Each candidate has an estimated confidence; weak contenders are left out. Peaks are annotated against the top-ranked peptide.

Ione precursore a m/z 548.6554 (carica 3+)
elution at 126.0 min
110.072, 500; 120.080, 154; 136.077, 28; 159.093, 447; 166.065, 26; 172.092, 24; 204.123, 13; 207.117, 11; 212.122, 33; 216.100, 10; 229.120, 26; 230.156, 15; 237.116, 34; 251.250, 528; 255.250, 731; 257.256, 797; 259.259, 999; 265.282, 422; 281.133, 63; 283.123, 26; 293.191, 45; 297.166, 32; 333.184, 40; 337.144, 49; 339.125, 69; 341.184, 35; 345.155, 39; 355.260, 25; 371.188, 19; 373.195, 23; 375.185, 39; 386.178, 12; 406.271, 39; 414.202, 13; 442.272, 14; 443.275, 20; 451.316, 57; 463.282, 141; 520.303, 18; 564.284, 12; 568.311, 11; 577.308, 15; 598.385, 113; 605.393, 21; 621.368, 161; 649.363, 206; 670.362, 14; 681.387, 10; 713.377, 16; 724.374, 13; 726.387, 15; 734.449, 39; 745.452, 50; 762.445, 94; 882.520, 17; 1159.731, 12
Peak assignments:
y1	451.316
y2	598.385
y3	745.452
y4	882.520
b2	463.282
b3	649.363
b4	762.445
a3	621.368
a4	734.449
immonium H	110.072
immonium F	120.080
immonium W	159.093
Assignment: (tmtpro)-TGWIHFFK(tmtpro) (confidence 99%)
PTMs: a TMTpro tag on the N-terminus and a TMTpro tag on K8
Formula: C69[13C]14H120N14[15N]4O16
Monoisotopic mass: 1642.9481 Da
Error: -2.3 ppm
Intensity explained: 31%
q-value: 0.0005
Protein: Matrix metalloproteinase-19 (Mmp19, G3HRK9)
Species: Cricetulus griseus
Order taken from the database: T1-G2

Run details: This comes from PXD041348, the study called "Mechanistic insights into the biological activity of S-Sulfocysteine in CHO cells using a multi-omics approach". Material from Cricetulus griseus was analysed. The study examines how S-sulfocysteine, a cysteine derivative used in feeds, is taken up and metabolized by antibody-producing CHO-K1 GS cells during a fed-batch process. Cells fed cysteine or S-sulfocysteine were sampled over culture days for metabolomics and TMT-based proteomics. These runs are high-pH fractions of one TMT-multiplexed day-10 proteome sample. Sample conditions: run type: fraction series; strain: CHO-K1 GS; material: cells; extract: tryptic peptides, high pH reversed-phase fraction; fraction: fraction 4. Digestion: trypsin. Data acquired on timsTOF Pro.